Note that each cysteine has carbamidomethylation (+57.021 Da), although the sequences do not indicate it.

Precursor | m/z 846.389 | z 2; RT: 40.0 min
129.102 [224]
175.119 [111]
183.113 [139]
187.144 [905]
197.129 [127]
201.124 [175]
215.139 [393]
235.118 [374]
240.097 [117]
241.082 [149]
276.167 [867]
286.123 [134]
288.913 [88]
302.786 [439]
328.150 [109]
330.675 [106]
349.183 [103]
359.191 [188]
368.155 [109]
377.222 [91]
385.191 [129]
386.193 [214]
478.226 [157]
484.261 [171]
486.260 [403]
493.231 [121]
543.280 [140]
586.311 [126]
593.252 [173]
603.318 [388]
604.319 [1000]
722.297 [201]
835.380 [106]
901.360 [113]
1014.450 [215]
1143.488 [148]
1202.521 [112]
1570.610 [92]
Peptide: TLEEQQQLEDESSR (99%)
Monoisotopic mass: 1690.7646 Da
Bonds covered: 7 of 13
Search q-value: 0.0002
Taxon: Saccharomyces cerevisiae
Termini: one end was not made by the enzyme
Residues whose order the peaks leave open: T1-L2, E3-Q7
Fragment annotation:
129.102 [224] (?)
175.119 [111] (y1)
183.113 [139] (?)
187.144 [905] (a2)
197.129 [127] (b2-H2O)
201.124 [175] (?)
215.139 [393] (b2)
235.118 [374] (?)
240.097 [117] (?)
241.082 [149] (?)
276.167 [867] (?)
286.123 [134] (?)
288.913 [88] (?)
302.786 [439] (?)
328.150 [109] (?)
330.675 [106] (?)
349.183 [103] (y3)
359.191 [188] (?)
368.155 [109] (?)
377.222 [91] (?)
385.191 [129] (?)
386.193 [214] (?)
478.226 [157] (y4)
484.261 [171] (?)
486.260 [403] (?)
493.231 [121] (?)
543.280 [140] (?)
586.311 [126] (?)
593.252 [173] (y5)
603.318 [388] (?)
604.319 [1000] (?)
722.297 [201] (y6)
835.380 [106] (y7)
901.360 [113] (?)
1014.450 [215] (?)
1143.488 [148] (?)
1202.521 [112] (y10-NH3)
1570.610 [92] (?)

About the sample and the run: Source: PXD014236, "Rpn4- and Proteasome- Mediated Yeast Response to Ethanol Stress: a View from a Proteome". Source species: Saccharomyces cerevisiae. Baker's yeast strains (wild type, RPN4 deletion, and reduced-proteasome PRE1 promoter mutant) were exposed briefly to ethanol. The proteomes were compared to see how the ubiquitin-proteasome system and Rpn4 shape the ethanol stress response. The enzyme used for digestion was trypsin. The experiment used Q Exactive HF as its mass spectrometer.